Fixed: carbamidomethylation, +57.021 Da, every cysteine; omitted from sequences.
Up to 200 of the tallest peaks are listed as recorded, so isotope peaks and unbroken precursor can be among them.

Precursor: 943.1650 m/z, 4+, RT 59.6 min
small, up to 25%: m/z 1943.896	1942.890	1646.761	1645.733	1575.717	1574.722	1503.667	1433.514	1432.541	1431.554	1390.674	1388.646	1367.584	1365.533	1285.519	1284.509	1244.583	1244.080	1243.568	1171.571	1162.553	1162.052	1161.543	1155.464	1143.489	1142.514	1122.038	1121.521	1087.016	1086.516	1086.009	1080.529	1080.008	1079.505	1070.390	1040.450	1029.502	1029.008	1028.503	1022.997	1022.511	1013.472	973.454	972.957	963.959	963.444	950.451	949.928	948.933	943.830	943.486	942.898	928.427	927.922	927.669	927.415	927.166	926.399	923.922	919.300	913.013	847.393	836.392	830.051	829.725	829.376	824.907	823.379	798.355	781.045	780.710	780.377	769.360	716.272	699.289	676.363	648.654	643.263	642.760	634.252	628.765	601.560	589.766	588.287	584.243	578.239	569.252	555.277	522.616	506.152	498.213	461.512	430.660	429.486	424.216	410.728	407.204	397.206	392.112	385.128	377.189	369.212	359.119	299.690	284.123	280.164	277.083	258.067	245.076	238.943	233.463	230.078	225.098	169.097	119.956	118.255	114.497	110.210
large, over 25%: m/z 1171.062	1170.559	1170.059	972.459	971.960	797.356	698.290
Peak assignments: 169.097 PA internal; 225.098 b2; 230.078 ND internal; 245.076 DE internal; 277.083 EM[Oxidation] internal; 284.123 PAD internal; 359.119 END internal; 369.212 PSLA internal; 385.128 b3; 392.112 DEM[Oxidation] internal; 397.206 PADL internal; 424.216 y3; 498.213 b4; 506.152 NDEM[Oxidation] internal; 555.277 PSLAAD internal; 569.252 b5; 578.239 b10++; 584.243 y4; 634.252 b11-NH3++; 642.760 b11++; 643.263 b11++ isotope; 698.290 b6; 699.289 b6 isotope; 716.272 b12++; 769.360 a7; 780.377 y21+++; 780.710 y21+++ isotope; 781.045 y21+++ 2nd isotope; 797.356 b7; 798.355 b7 isotope; 823.379 y14++; 829.376 y22+++; 926.399 b8; 927.166 p-CH4SO++++; 927.415 p-CH4SO++++ isotope; 927.669 p-CH4SO++++ 2nd isotope; 927.922 p-CH4SO++++ 3rd isotope; 963.444 y17-NH3++; 971.960 y17++; 972.459 y17++ isotope; 972.957 y17++ 2nd isotope; 973.454 y17++ 3rd isotope; 1013.472 y8; 1028.503 y18++; 1029.008 y18++ isotope; 1029.502 y18++ 2nd isotope; 1040.450 b9; 1086.009 y19++; 1086.516 y19++ isotope; 1087.016 y19++ 2nd isotope; 1121.521 y20++; 1142.514 y9; 1155.464 b10; 1161.543 y21-NH3++; 1162.052 y21-NH3++ isotope; 1162.553 y21-NH3++ 2nd isotope; 1170.059 y21++; 1170.559 y21++ isotope; 1171.062 y21++ 2nd isotope; 1171.571 y21++ 3rd isotope; 1243.568 y22++; 1244.080 y22++ isotope; 1244.583 y22++ 2nd isotope; 1284.509 b11; 1285.519 b11 isotope; 1388.646 y11; 1431.554 b12; 1503.667 y12; 1574.722 y13; 1575.717 y13 isotope; 1645.733 y14; 1942.890 y17; 1943.896 y17 isotope
Leading candidate: SHCIAEVENDEM[Oxidation]PADLPSLAADFVESKDVCKNY (prob. 90%)
Modifications: oxidation on M12 | Elemental formula: C159H245N41O59S3 | Monoisotopic mass: 3768.6593 Da | Intensity explained: 83% | Backbone bonds with an ion: 23 of 32 | Protein: Albumin (ALB, P02768) | Observed mass: 3768.631 Da

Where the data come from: Taxon: Homo sapiens. Peptide fragmentation: HCD.